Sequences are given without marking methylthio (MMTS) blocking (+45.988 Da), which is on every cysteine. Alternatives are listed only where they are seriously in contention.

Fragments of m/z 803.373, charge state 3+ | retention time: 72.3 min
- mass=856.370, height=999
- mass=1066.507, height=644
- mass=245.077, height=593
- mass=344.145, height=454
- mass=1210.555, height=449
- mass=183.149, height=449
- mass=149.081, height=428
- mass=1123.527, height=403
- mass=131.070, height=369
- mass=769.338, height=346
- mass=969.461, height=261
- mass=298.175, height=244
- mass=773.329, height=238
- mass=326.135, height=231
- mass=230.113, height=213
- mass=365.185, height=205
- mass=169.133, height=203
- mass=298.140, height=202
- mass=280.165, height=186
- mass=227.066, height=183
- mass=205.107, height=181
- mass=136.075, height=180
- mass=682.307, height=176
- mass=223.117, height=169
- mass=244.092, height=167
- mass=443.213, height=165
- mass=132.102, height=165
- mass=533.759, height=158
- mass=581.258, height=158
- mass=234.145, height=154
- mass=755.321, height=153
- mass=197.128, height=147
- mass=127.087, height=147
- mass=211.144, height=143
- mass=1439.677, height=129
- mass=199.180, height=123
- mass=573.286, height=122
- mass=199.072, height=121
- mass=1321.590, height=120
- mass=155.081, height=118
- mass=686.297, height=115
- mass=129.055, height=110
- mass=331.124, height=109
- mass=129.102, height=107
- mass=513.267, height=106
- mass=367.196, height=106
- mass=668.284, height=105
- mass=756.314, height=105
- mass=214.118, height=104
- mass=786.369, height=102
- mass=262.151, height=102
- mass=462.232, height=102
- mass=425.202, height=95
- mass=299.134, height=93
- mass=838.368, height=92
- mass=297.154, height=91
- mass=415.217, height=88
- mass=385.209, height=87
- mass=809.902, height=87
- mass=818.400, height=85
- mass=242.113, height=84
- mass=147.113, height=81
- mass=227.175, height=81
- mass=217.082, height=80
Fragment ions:
127.09  internal-GP-CO
129.10  y1-H2O
147.11  y1
155.08  internal-GP
169.13  internal-PV-CO
183.15  internal-PI-CO
197.13  internal-PV
211.14  internal-PI
214.12  internal-VN
217.08  a2
227.07  b2-H2O
230.11  internal-TQ
234.15  y2
242.11  internal-SGP
244.09  internal-NE
245.08  b2
280.17  internal-PVT-H2O
298.18  internal-PVT
326.14  b3-H2O
331.12  internal-NES
344.15  b3
365.19  y3
385.21  internal-SPVT
415.22  a4
425.20  b4-H2O
443.21  b4
513.27  internal-PVTQS
533.76  y10^2
581.26  y5
668.28  b6-H2O
682.31  y6
686.30  b6
755.32  b7-H2O
769.34  y7
773.33  b7
818.40  y16^2
838.37  y8-H2O
856.37  y8
1066.51  y10
1123.53  y11
1210.56  y12
1321.59  y13-NH3
Candidate: EDVVNESPVTQSGPISSTTDMSK
Match confidence: almost certain, 99%
Elemental formula: C98H162N26O42S
Calculated monoisotopic mass: 2407.1061 Da
Matched intensity: 73%
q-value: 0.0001
Neutral mass: 2407.097 Da
Residues whose order the peaks leave open: E1-D2, N5-E6, P8-Q11, P14-I15, T19-D20

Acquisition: The sample analysed here came from Marchantia polymorpha. Digestion: trypsin. Instrument = Orbitrap Exploris 480; fragmentation = HCD.